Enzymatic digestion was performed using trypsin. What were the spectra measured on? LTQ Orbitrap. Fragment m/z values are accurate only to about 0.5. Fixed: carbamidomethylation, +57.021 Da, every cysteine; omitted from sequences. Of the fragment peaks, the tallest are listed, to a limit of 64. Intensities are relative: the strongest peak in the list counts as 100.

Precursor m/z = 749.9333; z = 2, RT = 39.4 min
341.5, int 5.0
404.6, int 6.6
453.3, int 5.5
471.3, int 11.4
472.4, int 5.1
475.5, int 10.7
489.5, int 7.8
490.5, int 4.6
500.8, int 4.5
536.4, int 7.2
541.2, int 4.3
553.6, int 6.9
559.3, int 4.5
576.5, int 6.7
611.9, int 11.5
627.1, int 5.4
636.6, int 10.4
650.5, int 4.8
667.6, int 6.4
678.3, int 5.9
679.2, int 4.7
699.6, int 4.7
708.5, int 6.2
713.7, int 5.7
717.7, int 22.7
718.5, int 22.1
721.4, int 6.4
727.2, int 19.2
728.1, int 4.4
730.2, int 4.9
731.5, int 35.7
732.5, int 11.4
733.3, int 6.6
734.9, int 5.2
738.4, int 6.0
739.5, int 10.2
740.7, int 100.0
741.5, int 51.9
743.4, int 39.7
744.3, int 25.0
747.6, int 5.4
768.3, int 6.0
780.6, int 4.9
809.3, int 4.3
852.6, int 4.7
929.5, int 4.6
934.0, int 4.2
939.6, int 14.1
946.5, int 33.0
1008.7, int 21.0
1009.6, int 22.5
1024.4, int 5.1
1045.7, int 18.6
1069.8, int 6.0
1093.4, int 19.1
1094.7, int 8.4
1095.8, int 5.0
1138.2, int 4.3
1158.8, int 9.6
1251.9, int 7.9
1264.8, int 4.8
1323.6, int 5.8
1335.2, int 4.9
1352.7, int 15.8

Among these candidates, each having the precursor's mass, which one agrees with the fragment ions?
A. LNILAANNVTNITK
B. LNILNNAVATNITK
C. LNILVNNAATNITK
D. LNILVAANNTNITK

Candidate C, LNILVNNAATNITK.

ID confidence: 99%
Annotation:
ion	m/z
b3	341.5
y4	475.5
b5-NH3	536.4
b5	553.6
y5	576.5
y12^2+	636.6
b6-NH3	650.5
b6	667.6
y7	718.5
precursor-H2O^2+	740.7
b8	852.6
y9	946.5
y10	1045.7
y11	1158.8
b12	1251.9